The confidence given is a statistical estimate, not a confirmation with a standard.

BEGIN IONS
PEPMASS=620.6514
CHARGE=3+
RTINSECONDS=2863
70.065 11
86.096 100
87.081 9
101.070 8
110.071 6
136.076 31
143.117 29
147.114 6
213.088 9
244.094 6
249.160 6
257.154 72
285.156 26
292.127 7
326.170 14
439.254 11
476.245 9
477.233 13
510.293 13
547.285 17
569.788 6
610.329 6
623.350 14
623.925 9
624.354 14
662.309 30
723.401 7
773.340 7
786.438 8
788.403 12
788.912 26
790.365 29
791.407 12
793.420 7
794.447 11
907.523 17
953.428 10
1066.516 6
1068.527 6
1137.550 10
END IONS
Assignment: GGGIPDLIAIYQDASGNAK
ID confidence: almost certain
Chemical formula: C81H130N22O28; Error: -5.4 ppm; Protein match: Ketol-acid reductoisomerase (NADP(+)) (ilvC, Q88DZ0); Species: Pseudomonas putida; Measured neutral mass: 1858.932 Da; Residues whose order the peaks leave open: G1-I4, P5-I8, S15-A18
What each peak is:
imm. P	70.065
imm. L/I	86.096
imm. Q	101.070
imm. Y	136.076
y1	147.114
int PD	213.088
int QD	244.094
b4	285.156
int YQ	292.127
int IPD	326.170
int IPDL	439.254
y5	476.245
int PDLIA	510.293
y6	547.285
y7	662.309
b8	723.401
y8-NH3	773.340
y15²⁺	788.403
y8	790.365
b9	794.447
b10	907.523
y9	953.428
y10	1066.516
y11	1137.550

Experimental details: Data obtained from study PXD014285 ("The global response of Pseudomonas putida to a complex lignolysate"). Organism(s): Pseudomonas putida KT2440. Pseudomonas putida KT2440 was grown on a lignin-derived liquor from sorghum biomass (BCD liquor) and on a model aromatic compound to compare global protein responses. Proteomics of cell pellets was compared across culture conditions and growth times. The sample: strain: KT2440; material: cell pellet; time: 10 hours. The protease here was trypsin. These spectra were measured on 6550 iFunnel Q-TOF LC/MS.